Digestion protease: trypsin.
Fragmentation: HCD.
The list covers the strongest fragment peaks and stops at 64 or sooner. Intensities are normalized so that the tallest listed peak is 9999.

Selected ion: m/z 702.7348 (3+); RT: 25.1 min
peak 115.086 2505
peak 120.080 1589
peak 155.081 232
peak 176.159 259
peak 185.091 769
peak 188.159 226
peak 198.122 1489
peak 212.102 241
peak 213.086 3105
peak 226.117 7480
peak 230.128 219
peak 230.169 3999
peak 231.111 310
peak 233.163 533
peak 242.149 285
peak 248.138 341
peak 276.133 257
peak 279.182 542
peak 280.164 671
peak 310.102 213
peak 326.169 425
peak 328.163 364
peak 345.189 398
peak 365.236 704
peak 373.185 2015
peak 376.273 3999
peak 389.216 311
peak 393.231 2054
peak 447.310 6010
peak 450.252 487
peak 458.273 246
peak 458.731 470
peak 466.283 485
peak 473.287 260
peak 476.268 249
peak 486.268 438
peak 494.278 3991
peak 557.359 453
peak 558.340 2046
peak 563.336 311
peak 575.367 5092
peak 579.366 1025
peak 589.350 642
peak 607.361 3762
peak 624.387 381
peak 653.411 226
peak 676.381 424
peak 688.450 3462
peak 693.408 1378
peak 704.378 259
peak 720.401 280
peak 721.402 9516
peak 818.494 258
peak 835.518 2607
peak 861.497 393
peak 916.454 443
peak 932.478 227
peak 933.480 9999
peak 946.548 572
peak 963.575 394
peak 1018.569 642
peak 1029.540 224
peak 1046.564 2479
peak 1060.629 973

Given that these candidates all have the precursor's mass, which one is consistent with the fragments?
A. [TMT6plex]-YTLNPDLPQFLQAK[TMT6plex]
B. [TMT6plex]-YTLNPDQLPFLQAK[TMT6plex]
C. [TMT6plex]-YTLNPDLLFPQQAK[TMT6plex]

Best fit: A
The counts of b and y ions that match are 13 for A, 11 for B and 11 for C.

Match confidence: 0.99
Fragment matches: immonium F = 120.080, int PD-CO = 185.091, int PQ-CO = 198.122, int NP = 212.102, int PD = 213.086, int PQ = 226.117, tag ion = 230.169, int LQ = 242.149, int QF-CO = 248.138, int QF = 276.133, int PDL = 326.169, a1 = 365.236, int PQF = 373.185, y1 = 376.273, int QFL = 389.216, b1 = 393.231, y2 = 447.310, a2 = 466.283, b2-H2O = 476.268, int LPQF = 486.268, b2 = 494.278, y3-H2O = 557.359, y3-NH3 = 558.340, y3 = 575.367, a3 = 579.366, b3-H2O = 589.350, b3 = 607.361, y4 = 688.450, a4 = 693.408, b4-NH3 = 704.378, b4 = 721.402, y5-NH3 = 818.494, y5 = 835.518, b6-NH3 = 916.454, b6 = 933.480, y6-NH3 = 946.548, y6 = 963.575, a7 = 1018.569, b7-NH3 = 1029.540, b7 = 1046.564, y7 = 1060.629